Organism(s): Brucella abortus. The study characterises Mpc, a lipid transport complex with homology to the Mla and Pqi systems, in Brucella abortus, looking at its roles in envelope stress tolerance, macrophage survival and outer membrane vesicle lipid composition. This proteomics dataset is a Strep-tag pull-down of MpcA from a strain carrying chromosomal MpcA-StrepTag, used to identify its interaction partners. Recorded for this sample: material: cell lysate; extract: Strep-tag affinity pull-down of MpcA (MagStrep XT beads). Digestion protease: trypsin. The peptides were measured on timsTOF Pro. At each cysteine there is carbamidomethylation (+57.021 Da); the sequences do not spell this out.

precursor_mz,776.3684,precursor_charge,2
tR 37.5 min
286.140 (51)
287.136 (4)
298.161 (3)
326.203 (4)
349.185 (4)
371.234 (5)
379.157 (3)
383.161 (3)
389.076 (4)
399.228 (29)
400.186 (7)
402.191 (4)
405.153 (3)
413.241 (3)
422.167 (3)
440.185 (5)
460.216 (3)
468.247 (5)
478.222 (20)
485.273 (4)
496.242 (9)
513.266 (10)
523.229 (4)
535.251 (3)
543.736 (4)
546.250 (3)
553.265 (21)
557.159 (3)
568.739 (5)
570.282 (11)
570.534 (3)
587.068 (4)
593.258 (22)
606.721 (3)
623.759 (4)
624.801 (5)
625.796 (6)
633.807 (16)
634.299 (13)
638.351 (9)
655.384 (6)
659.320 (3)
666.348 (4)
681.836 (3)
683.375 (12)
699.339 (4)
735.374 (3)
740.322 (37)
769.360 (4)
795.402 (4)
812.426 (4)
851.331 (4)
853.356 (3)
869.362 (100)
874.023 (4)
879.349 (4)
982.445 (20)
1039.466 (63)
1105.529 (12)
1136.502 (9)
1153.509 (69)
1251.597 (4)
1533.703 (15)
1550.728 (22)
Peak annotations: {"286.140": "b3", "349.185": "y3", "399.228": "b4", "460.216": "y4-H2O", "478.222": "y4", "485.273": "a5", "496.242": "b5-NH3", "513.266": "b5", "553.265": "b6-NH3", "568.739": "y10-NH3++", "570.282": "b6", "593.258": "y5", "624.801": "y11-H2O++", "633.807": "y11++", "666.348": "b7-NH3", "681.836": "y12-NH3++", "683.375": "b7", "740.322": "y6", "795.402": "b8-NH3", "812.426": "b8", "869.362": "y7", "982.445": "y8", "1039.466": "y9", "1136.502": "y10-NH3", "1153.509": "y10"}
Assignment: GDIINGIEFDESSR - very high, 99%
Mods: none
Chemical formula: C65H102N18O26
Explained intensity: 72%
Bonds covered: 9 of 13